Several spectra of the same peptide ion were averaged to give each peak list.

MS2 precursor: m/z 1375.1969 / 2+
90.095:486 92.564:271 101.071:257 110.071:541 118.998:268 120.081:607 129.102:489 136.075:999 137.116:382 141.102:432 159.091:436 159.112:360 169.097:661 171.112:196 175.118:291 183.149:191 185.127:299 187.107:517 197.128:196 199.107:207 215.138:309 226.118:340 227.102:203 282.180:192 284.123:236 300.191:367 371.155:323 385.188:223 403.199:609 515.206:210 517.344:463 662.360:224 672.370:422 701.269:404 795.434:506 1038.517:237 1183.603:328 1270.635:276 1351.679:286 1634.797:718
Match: SVLCIGGSWLVPADALEAGDYDRITK - 90%
Cleavages seen: 8 of 25
Organism: Escherichia coli
Order not fixed by the main ion series: S1-V2, I5-V11, P12-D14, A15-E17, A18-D20, Y21-D22, R23-K26
Ions assigned:
90.095 486 ?
92.564 271 ?
101.071 257 ?
110.071 541 ?
118.998 268 ?
120.081 607 ?
129.102 489 y1-H2O
136.075 999 immonium Y
137.116 382 ?
141.102 432 ?
159.091 436 immonium W
159.112 360 a2
169.097 661 b2-H2O
171.112 196 internal-IG
175.118 291 ?
183.149 191 ?
185.127 299 internal-AL
187.107 517 b2
197.128 196 internal-VP
199.107 207 ?
215.138 309 internal-IT
226.118 340 ?
227.102 203 ?
282.180 192 b3-H2O
284.123 236 internal-PAD
300.191 367 b3
371.155 323 ?
385.188 223 b4-H2O
403.199 609 b4
515.206 210 ?
517.344 463 y4
662.360 224 ?
672.370 422 ?
701.269 404 ?
795.434 506 y6
1038.517 237 y9
1183.603 328 ?
1270.635 276 ?
1351.679 286 y12
1634.797 718 y15

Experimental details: Material from Escherichia coli was analysed. Fragmentation was done with HCD.